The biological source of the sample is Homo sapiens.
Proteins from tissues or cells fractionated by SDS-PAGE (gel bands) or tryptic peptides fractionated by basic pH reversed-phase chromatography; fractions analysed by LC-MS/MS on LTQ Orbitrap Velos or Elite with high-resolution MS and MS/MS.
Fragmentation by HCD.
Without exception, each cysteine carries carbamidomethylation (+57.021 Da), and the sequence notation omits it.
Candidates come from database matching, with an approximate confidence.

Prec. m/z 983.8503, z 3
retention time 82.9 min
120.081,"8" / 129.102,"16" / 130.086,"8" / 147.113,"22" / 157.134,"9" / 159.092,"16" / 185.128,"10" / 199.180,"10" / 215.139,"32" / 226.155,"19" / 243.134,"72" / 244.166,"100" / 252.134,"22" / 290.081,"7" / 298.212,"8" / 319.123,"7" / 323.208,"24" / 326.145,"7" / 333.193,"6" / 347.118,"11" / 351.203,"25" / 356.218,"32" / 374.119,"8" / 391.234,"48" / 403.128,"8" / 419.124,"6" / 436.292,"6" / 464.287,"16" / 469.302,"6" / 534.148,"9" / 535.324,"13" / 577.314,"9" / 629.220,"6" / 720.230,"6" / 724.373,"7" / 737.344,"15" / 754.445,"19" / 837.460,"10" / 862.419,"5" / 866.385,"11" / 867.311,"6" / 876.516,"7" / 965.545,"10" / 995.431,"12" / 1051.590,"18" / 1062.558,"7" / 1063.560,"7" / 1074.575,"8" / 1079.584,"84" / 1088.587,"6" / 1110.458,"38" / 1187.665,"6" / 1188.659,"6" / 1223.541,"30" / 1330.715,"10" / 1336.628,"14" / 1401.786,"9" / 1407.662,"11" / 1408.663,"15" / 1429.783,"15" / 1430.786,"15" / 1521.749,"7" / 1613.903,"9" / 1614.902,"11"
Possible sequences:
1. IELIERPNNPPGVLALLDEECWFPK [99%]
Modified residues: only the fixed ones; Calculated mass: 2948.5106 Da; Precursor mass error: +6.3 ppm; Protein: Myosin-11 (MYH11, P35749); Position in protein: 519-543; Neutral mass: 2948.529 Da; Residues whose order the peaks leave open: I1-E2, E5-R6, P7-N8, P10-G12
Labelled peaks: 244.166 y2, 1079.584 b9, 243.134 b2, 391.234 y3, 1110.458 y8, 215.139 a2, 356.218 b3, 1223.541 y9, 351.203 int. PPGV, 252.134 int. PPG, 147.113 y1, 754.445 b6, 226.155 y2-H2O, 1051.590 a9, 129.102 y1-H2O, 159.092 immonium W, 464.287 int. PPGVL, 737.344 y5, 1430.786 b13+i, 1429.783 b13, 1408.663 y11+i, 1336.628 y10, 535.324 int. PPGVLA, 995.431 y7, 1407.662 y11, 1614.902 b15+i, 347.118 int. CW, 866.385 y6, 965.545 b8, 1330.715 b12, 185.128 int. LA, 1401.786 a13, 534.148 int. DEEC, 157.134 int. LA-CO, 577.314 y4, 1613.903 b15, 298.212 int. LAL, 374.119 int. DEE, 130.086 y1-NH3, 120.081 immonium F, 1063.560 b9-NH3+i, 1062.558 b9-NH3, 326.145 int. PNN, 319.123 int. CW-CO, 290.081 int. EC, 419.124 int. EEC, 469.302 b4